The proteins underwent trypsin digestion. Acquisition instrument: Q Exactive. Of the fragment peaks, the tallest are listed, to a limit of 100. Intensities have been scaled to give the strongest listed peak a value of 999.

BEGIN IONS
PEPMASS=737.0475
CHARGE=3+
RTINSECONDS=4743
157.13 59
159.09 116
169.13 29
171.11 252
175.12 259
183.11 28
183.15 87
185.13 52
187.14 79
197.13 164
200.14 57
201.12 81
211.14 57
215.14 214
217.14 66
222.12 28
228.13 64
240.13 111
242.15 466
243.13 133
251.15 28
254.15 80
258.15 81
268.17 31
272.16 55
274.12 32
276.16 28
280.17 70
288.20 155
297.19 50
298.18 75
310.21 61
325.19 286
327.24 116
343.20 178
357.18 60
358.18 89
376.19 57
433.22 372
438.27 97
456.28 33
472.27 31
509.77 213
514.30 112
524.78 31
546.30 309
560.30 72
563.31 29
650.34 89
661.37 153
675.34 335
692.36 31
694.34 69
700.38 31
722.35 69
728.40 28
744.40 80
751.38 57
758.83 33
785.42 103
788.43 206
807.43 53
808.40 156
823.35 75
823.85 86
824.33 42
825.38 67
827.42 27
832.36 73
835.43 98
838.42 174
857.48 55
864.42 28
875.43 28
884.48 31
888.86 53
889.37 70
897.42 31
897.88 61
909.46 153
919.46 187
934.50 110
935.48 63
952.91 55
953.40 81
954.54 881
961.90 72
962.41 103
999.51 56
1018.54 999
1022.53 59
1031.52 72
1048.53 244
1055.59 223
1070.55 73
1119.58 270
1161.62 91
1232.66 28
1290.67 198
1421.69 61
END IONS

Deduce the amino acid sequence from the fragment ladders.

A neutral mass of 2208.121 Da follows from the precursor at m/z 737.0475 with charge 3+.

From a start of water plus a proton (19.018), the y ions read from the C-terminal end:
y1 175.12: +156.10 = R
y3 376.19: +201.07 = a mass that would fit N + S
y4 433.22: +57.03 = G
y5 546.30: +113.08 = L/I
y6 675.34: +129.04 = E
y7 788.43: +113.09 = L/I
y8 919.46: +131.03 = M
Whole peptide (MH+) minus the last y ion: 1289.67 = an unresolved gap

Take a proton (1.007) as the start and read the b series from the N-terminus:
b2 243.13: +242.12 = a mass that would fit E + L/I, or K + N
b3 357.18: +114.05 = N
b ion 722.35: +365.17 = an unresolved gap
b ion 835.43: +113.08 = L/I
b ion 934.50: +99.07 = V
b ion 1048.53: +114.03 = N
b ion 1161.62: +113.09 = L/I
b ion 1290.67: +129.05 = E
b ion 1421.69: +131.02 = M

These steps get as far as <gap 242.12>N<gap 365.17>LVNLEMLELG<gap 201.07>R, leaving the gaps open. L = Leu or Ile.

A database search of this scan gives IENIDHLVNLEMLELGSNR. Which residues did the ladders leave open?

Gap 242.12 -> IE (242.127)
Gap 365.17 -> IDH (365.170)
Gap 201.07 -> SN (201.075)
Calculated mass 2208.121 Da; observed 2208.121 Da.

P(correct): 99%
Fragment annotation: 175.12 is y1; 215.14 is a2; 240.13 is internal-LGS-H2O; 243.13 is b2; 258.15 is internal-LGS; 357.18 is b3; 358.18 is y3-H2O; 376.19 is y3; 433.22 is y4; 524.78 is b9++; 546.30 is y5; 675.34 is y6; 722.35 is b6; 744.40 is y13++; 788.43 is y7; 835.43 is b7; 919.46 is y8; 934.50 is b8; 1031.52 is b9-NH3; 1048.53 is b9; 1161.62 is b10; 1290.67 is b11; 1421.69 is b12